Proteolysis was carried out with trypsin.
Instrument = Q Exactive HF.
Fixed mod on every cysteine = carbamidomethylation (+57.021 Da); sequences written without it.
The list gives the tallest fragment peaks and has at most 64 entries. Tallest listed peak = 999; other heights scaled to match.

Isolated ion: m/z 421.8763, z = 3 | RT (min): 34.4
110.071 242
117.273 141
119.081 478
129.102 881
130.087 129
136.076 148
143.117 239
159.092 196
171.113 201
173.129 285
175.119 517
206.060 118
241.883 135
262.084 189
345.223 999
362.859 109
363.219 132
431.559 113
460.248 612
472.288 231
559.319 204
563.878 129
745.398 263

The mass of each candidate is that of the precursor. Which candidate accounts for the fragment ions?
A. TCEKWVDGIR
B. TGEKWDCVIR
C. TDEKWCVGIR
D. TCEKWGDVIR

Select A (TCEKWVDGIR). b and y ions matched to peaks: 6 for A, 1 for B, 2 for C and 4 for D.

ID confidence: 99%
Peak labels: 345.22 = y3; 460.25 = y4; 175.12 = y1; 745.40 = y6; 143.12 = internal-GI-CO; 559.32 = y5; 171.11 = internal-GI; 159.09 = imm W; 262.08 = b2